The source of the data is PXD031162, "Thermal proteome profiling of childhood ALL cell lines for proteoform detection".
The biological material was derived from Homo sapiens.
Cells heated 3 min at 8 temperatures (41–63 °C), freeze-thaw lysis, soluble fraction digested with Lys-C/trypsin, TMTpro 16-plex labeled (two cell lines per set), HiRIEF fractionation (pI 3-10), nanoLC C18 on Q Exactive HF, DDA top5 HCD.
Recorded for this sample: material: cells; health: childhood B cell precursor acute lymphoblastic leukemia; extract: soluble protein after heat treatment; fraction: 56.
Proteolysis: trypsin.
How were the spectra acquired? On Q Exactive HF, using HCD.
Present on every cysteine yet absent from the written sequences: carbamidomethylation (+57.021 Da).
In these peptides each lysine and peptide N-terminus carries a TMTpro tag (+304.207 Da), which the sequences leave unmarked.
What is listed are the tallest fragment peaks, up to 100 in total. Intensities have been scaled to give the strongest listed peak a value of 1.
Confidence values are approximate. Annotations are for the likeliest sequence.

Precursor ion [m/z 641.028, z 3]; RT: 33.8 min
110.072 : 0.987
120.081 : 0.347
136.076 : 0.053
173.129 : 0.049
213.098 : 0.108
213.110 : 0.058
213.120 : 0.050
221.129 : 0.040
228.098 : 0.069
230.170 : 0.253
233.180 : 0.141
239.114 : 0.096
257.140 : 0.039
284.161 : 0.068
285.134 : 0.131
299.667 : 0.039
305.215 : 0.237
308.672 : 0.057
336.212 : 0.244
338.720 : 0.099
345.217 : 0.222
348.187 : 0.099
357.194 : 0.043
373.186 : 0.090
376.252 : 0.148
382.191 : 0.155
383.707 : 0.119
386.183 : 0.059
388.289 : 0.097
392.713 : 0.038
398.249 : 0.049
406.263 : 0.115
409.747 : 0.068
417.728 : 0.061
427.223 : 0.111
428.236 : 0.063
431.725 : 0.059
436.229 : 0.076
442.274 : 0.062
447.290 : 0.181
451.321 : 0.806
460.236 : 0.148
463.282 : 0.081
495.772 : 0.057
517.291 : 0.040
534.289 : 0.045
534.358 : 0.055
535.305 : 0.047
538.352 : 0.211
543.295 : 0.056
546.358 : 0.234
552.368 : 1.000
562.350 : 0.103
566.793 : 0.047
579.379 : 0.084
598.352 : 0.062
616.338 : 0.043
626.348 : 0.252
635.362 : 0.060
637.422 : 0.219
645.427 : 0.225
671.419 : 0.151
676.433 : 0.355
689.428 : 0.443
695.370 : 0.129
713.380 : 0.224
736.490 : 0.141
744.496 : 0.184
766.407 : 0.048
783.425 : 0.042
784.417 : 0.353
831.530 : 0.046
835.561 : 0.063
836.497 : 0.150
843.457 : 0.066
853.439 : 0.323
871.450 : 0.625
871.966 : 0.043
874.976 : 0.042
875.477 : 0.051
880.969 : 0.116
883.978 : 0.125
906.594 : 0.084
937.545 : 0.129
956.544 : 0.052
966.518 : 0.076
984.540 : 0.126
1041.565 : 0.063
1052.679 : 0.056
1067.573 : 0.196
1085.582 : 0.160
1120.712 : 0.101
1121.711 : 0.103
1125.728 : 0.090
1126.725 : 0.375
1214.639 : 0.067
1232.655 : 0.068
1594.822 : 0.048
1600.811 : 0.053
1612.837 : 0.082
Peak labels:
y1 +K	451.32
y2 +T	552.37
y3 +H	689.43
y3(2+)	345.22
y4 +F	836.50
y5 +T	937.55
b1 +T	406.26
b2 +G	463.28
b3 +Y	626.35
b4 +S	713.38
b5 +A	784.42
b6 +S	871.45
b7 +I	984.54
b8 +T	1085.58
b9 +F	1232.66
y2-H2O	534.36
y3-H2O	671.42
y3-H2O(2+)	336.21
y4-H2O(2+)	409.75
b4-H2O	695.37
b5-H2O	766.41
b6-H2O	853.44
b7-H2O	966.52
b8-H2O	1067.57
b9-H2O	1214.64
a3	598.35
a6	843.46
a7	956.54
internal HT	239.11
internal FH-CO	257.14
internal FH	285.13
internal TFH	386.18
immonium H	110.07
immonium F	120.08
immonium Y	136.08
tag ion	305.22
Putative IDs:
1. TGYSASITFHTK | 0.99
Modified residues: only the fixed ones
Theoretical neutral mass: 1920.0602 Da
Intensity explained: 56%
Cleavages seen: 11 of 11
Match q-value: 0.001
Taxon: Homo sapiens
Residues whose order the peaks leave open: none